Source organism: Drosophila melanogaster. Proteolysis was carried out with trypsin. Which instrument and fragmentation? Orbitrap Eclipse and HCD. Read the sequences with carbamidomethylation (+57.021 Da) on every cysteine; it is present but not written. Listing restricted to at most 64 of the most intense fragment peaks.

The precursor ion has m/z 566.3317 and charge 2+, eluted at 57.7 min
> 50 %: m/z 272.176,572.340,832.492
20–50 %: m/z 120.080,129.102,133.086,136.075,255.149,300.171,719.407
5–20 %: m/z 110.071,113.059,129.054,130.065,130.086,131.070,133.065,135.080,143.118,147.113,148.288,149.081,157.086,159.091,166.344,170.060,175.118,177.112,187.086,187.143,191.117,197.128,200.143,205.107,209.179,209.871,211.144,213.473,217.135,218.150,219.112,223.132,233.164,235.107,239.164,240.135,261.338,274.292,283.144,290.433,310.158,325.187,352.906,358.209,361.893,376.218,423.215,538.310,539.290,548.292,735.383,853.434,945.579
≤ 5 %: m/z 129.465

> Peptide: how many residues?
Residue count: 9.

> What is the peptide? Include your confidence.
#1 WILFPVQTK - firm

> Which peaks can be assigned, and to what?
120.080 [F immonium], 129.102 [y1-H2O], 130.086 [y1-NH3], 147.113 [y1], 159.091 [W immonium], 197.128 [PV internal], 272.176 [a2], 300.171 [b2], 325.187 [PVQ internal], 358.209 [y3-H2O], 376.218 [y3], 572.340 [y5], 719.407 [y6], 832.492 [y7], 945.579 [y8]

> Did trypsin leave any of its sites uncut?
No missed cleavages.

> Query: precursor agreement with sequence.
That is an error of 0.0 ppm, since the calculated m/z is 566.3317.